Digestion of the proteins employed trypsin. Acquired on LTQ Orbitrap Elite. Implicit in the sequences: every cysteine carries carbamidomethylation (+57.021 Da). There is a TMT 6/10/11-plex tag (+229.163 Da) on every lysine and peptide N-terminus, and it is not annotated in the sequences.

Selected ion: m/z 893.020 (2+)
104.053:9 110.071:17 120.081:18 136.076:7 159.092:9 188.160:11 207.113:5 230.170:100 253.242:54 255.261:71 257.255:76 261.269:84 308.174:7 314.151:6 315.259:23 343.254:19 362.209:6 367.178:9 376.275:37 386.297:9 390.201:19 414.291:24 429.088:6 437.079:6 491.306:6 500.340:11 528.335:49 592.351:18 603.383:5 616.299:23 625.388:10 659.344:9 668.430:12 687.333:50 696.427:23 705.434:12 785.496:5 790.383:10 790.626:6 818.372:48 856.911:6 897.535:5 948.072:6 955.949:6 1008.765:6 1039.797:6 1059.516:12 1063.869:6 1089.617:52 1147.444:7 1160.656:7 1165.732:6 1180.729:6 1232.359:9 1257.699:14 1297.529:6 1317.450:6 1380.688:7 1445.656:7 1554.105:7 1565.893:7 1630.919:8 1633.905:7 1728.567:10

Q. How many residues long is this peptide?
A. Residue count: 12.

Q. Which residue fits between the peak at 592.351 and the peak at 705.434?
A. Spacing 113.083 -> leucine or isoleucine (L/I), residue mass 113.084.

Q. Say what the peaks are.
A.
159.092: imm(W)
230.170: cleaved tag
315.259: a1
343.254: b1
376.275: y1
386.297: a2
414.291: b2
491.306: y2
500.340: a3
528.335: b3
592.351: y3
625.388: b4
668.430: a5
696.427: b5
705.434: y4
1089.617: y7
1160.656: y8
1257.699: y9

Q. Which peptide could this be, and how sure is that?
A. LANPAPTWLTDK, probability 99%

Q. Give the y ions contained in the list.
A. y1, y2, y3, y4, y7, y8 and y9.

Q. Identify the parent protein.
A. Dynein axonemal heavy chain 7 (MGAL_10B016039, A0A8B6FCI2), residues 3296 to 3307.

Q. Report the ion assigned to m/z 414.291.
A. The identity of the m/z 414.291 peak is b2: the first 2 residues (LA), charge 1+.

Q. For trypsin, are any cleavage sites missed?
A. No missed sites.